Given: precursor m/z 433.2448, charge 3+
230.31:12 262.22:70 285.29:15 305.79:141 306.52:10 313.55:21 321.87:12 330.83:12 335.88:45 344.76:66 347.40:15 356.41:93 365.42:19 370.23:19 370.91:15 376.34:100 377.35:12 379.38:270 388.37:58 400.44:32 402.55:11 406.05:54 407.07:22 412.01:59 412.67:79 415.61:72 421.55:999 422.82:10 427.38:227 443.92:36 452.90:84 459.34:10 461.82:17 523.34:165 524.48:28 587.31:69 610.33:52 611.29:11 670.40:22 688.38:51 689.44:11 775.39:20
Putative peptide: [TMT6plex]-AASQTSM[Oxidation]K[TMT6plex] [firm, 99%]
Modified residues: a TMT 6/10/11-plex tag on the N-terminus, oxidation on M7 and a TMT 6/10/11-plex tag on K8 | Chemical formula: C48[13C]8H98N12[15N]2O18S | Calculated mass: 1296.7113 Da | Intensity explained: 51% | From protein: Glyceraldehyde-3-phosphate dehydrogenase (gap2, B1X4I9)
Fragment matches: 379.38: b(6)-H2O++ | 427.38: precursor-H2O+++ | 523.34: y(2) | 305.79: y(3)++ | 376.34: y(1) | 356.41: y(4)++ | 452.90: b(7)-H2O++ | 262.22: y(2)++ | 587.31: b(4) | 344.76: b(5)++ | 388.37: b(6)++ | 610.33: y(3) | 688.38: b(5) | 335.88: b(5)-H2O++ | 524.48: y(2) iso1 | 670.40: b(5)-H2O | 775.39: b(6) | 377.35: y(1) iso1 | 689.44: b(5) iso1 | 611.29: y(3) iso1

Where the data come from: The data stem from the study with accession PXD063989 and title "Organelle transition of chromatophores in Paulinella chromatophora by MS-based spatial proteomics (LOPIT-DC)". The sample was taken from Paulinella chromatophora. Sample conditions: material: cells; channels: 10 differential centrifugation fractions plus whole cell lysate. The protease used was trypsin. Spectra were acquired by CID fragmentation; the instrument was Orbitrap Fusion Lumos. Fragment m/z values are accurate only to about 0.5.